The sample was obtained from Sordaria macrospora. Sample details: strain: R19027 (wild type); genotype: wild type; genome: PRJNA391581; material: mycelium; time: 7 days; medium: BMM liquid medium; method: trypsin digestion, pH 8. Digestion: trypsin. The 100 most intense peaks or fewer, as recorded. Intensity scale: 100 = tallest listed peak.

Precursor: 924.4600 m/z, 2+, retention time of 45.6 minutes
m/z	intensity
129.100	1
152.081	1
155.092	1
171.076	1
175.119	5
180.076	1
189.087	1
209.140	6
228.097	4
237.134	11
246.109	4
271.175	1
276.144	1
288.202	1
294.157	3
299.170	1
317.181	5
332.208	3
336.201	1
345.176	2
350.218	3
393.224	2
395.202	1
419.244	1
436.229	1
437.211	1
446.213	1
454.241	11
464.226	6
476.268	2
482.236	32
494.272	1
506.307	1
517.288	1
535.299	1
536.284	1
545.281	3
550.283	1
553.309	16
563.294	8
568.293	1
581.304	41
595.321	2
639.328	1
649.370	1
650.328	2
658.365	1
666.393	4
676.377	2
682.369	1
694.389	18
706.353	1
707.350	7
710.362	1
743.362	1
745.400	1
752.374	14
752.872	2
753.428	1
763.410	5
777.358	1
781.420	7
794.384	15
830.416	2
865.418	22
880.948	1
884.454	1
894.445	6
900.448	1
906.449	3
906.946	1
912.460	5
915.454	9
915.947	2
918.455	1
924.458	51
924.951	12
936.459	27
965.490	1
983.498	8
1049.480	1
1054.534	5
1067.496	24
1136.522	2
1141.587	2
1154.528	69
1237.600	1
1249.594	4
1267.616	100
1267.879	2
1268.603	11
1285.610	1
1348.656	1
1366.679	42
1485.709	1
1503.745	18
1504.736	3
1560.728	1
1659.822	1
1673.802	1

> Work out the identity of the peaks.
175.119 y1 +R; 288.202 y2 +L; 419.244 y3 +M; 476.268 y4 +G; 563.294 y5 +S; 650.328 y6 +S; 707.350 y7 +G; 794.384 y8 +S; 865.418 y9 +A; 936.459 y10 +A; 1067.496 y11 +M; 1154.528 y12 +S; 1267.616 y13 +L; 1366.679 y14 +V; 1503.745 y15 +H; 752.374 y15 2+; 1659.822 y17 +GV; 830.416 y17 2+; 880.948 y18 2+ +T; 189.087 b2 +ST; 246.109 b3 +G; 345.176 b4 +V; 482.236 b5 +H; 581.304 b6 +V; 694.389 b7 +L; 781.420 b8 +S; 912.460 b9 +M; 983.498 b10 +A; 1054.534 b11 +A; 1285.610 b14 +SGS; 1560.728 b17 +SGM; 1673.802 b18 +L; 271.175 y2-NH3; 545.281 y5-H2O; 777.358 y8-NH3; 918.455 y10-H2O; 1049.480 y11-H2O; 1136.522 y12-H2O; 1249.594 y13-H2O; 743.362 y15-H2O 2+; 171.076 b2-H2O; 228.097 b3-H2O; 464.226 b5-H2O; 676.377 b7-H2O; 763.410 b8-H2O; 894.445 b9-H2O; 965.490 b10-H2O; 317.181 a4; 454.241 a5; 553.309 a6; 666.393 a7; 753.428 a8; 915.454 parent-H2O 2+; 924.458 parent 2+; 209.140 VH-CO internal; 237.134 VH internal; 294.157 GVH internal; 336.201 VHV internal; 350.218 HVL internal; 393.224 GVHV internal; 395.202 TGVH internal; 752.872 y15 2+ isotope; 1504.736 y15 isotope

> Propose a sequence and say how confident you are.
STGVHVLSMAASGSSGMLR
Match probability: 99%

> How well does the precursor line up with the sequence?
The deviation from the calculated m/z of 924.4588 is +1.3 ppm.

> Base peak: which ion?
At m/z 1267.616 the ion is y13, which denotes the last 13 residues (LSMAASGSSGMLR), charge 1+.